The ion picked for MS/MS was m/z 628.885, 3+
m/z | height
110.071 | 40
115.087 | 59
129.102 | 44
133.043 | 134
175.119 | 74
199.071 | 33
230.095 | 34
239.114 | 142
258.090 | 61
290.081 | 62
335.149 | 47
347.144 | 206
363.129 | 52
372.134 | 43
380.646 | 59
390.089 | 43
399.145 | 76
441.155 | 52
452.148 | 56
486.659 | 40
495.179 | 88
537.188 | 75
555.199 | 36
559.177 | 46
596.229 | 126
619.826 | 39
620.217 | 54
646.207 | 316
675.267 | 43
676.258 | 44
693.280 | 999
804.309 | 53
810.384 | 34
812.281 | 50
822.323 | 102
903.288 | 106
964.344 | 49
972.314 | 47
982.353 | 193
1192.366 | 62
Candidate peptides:
* THC(+57.02)C(+57.02)SPC(+57.02)C(+57.02)Q(+0.98)PTC(+57.02)C(+57.02)R - 99%
Modified residues: carbamidomethylation on C3, carbamidomethylation on C4, carbamidomethylation on C7, carbamidomethylation on C8, deamidation on Q9, carbamidomethylation on C12 and carbamidomethylation on C13; Elemental formula: C68H109N25O26S6; Monoisotopic mass: 1883.6300 Da; Share of listed intensity explained: 84%; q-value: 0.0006; Residues whose order the peaks leave open: T1-H2
Ions assigned:
* 110.07 = Imm-H
* 133.04 = Imm-C(cam)
* 175.12 = y(1)
* 230.10 = int PC(+57.02)-CO
* 239.11 = b(2)
* 258.09 = int PC(+57.02)
* 290.08 = int C(+57.02)Q(+0.98)
* 335.15 = y(2)
* 347.14 = y(5)++
* 363.13 = b(6)-H2O++
* 372.13 = b(6)++
* 399.15 = b(3)
* 452.15 = b(7)++
* 495.18 = y(3)
* 559.18 = b(4)
* 596.23 = y(4)
* 620.22 = y(9)++
* 646.21 = b(5)
* 675.27 = y(5)-H2O
* 676.26 = y(5)-NH3
* 693.28 = y(5)
* 804.31 = y(6)-H2O
* 822.32 = y(6)
* 903.29 = b(7)
* 964.34 = y(7)-H2O
* 982.35 = y(7)
* 1192.37 = b(9)

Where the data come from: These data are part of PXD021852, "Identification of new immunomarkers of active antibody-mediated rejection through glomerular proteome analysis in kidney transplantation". The sample analysed here came from Homo sapiens. Experimental condition: material: laser-microdissected glomeruli from FFPE kidney allograft biopsy. The digest was prepared with trypsin. Analysis was carried out on Orbitrap Fusion Lumos.